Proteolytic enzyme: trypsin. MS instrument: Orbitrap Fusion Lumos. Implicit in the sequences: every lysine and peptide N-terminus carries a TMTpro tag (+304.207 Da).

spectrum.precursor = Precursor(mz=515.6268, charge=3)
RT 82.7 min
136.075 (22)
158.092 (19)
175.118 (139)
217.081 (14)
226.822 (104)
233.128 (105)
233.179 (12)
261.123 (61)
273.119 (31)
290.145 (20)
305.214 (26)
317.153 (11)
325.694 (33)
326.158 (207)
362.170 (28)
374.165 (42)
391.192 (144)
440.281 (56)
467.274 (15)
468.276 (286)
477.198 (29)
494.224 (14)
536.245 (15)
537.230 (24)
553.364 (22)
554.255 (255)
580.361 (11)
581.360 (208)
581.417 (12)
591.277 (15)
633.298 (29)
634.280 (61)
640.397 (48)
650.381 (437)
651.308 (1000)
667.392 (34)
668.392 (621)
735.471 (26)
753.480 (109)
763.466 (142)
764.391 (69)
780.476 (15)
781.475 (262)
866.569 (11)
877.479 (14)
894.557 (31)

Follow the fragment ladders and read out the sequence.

Since the precursor at m/z 515.6268 has charge 3+, its neutral mass is 1543.859 Da.

y-ion ladder, read starting at the C-terminus, from H2O plus a proton (19.018):
y1 175.118: +156.100 = R
y2 290.145: +115.027 = D
y3 391.192: +101.047 = T
y4 554.255: +163.063 = Y
y5 651.308: +97.053 = P
y6 764.391: +113.083 = L/I
y7 877.479: +113.088 = L/I
Last y ion to MH+: 667.39 = a gap that this step does not resolve

Reading from the N-terminal end, the b series starts at a proton (1.007):
b1 468.276: +467.269 = Y with the terminal +304.21
b2 581.360: +113.084 = L/I
b3 668.392: +87.032 = S
b4 781.475: +113.083 = L/I
b5 894.557: +113.082 = L/I

It matches YLSLLPYTDR, which is 1543.857 Da by calculation. The steps do not tell L from I, so the letters chosen there are not shown by the ladders.

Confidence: 99%
Fragment matches: {"Y immonium": 136.075, "y1-NH3+": 158.092, "y1+": 175.118, "internal TD": 217.081, "internal PY-CO": 233.128, "internal PY": 261.123, "y2-NH3+": 273.119, "y2+": 290.145, "whole tag": 305.214, "y5-H2O++": 317.153, "y5++": 326.158, "internal PYT": 362.170, "y3-NH3+": 374.165, "y3+": 391.192, "a1+": 440.281, "b1+": 468.276, "internal PYTD": 477.198, "y4-H2O+": 536.245, "y4-NH3+": 537.230, "a2+": 553.364, "y4+": 554.255, "b2+": 581.360, "y5-H2O+": 633.298, "y5-NH3+": 634.280, "a3+": 640.397, "b3-H2O+": 650.381, "y5+": 651.308, "b3+": 668.392, "a4+": 753.480, "b4-H2O+": 763.466, "y6+": 764.391, "b4+": 781.475, "a5+": 866.569, "y7+": 877.479, "b5+": 894.557}